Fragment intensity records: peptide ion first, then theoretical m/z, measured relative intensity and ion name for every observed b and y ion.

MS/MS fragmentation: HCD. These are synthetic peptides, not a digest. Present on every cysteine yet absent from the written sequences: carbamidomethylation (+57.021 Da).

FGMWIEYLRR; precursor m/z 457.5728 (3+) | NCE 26
175.119 30 y1
205.097 90 b2
304.187 20 y4++
368.709 20 y5++
425.251 130 y6++
518.290 430 y7++
583.811 380 y8++
612.321 999 y9++
736.410 10 y5

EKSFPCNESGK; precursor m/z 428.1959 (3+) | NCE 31
147.113 405 y1
173.092 29 b3++
204.134 362 y2
258.145 203 b2
291.166 869 y3
345.177 29 b3
396.171 637 y7++
420.209 376 y4
492.245 261 b4
534.252 999 y5
577.269 43 y10++
694.282 536 y6
791.335 203 y7

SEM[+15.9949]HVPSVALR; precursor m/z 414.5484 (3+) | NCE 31
175.119 310 y1
217.082 90 b2
251.092 40 b4++
288.203 160 y2
300.626 10 b5++
321.700 240 y6++
349.152 20 b6++
359.240 709 y3
364.117 90 b3
392.668 10 b7++
439.764 10 y8++
458.309 400 y4
501.176 400 b4
513.282 20 y9++
545.341 679 y5
600.245 290 b5
642.393 999 y6
741.462 90 y7
784.329 40 b7
878.521 20 y8